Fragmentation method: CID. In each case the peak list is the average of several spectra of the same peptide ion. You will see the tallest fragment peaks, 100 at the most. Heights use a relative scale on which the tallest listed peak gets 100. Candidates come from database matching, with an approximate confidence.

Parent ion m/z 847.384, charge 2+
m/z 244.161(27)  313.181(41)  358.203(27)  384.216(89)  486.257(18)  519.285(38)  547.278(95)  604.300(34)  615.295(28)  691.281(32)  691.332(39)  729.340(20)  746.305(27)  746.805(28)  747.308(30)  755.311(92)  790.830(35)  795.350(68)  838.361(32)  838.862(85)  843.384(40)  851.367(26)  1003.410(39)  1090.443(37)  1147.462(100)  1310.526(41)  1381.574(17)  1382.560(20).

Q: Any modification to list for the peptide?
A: Yep: carbamidomethylation on C8.

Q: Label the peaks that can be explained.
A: y2 (244.161); b3 (313.181); y3 (358.203); b4 (384.216); y4 (486.257); a5 (519.285); b5 (547.278); b6 (604.300); y5 (615.295); y12++ (691.281); b7 (691.332); y6 (729.340); y13-H2O++ (746.305); y13-NH3++ (746.805); y13-NH3++ isotope (747.308); y13++ (755.311); y14++ (790.830); parent-H2O++ (838.361); parent-NH3++ (838.862); y7 (843.384); b8 (851.367); y8 (1003.410); y9 (1090.443); y10 (1147.462); y11 (1310.526); y12 (1381.574); y12 isotope (1382.560)

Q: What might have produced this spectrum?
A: LAQAYGSC(cam)NNEQNPK
Estimated confidence: 99%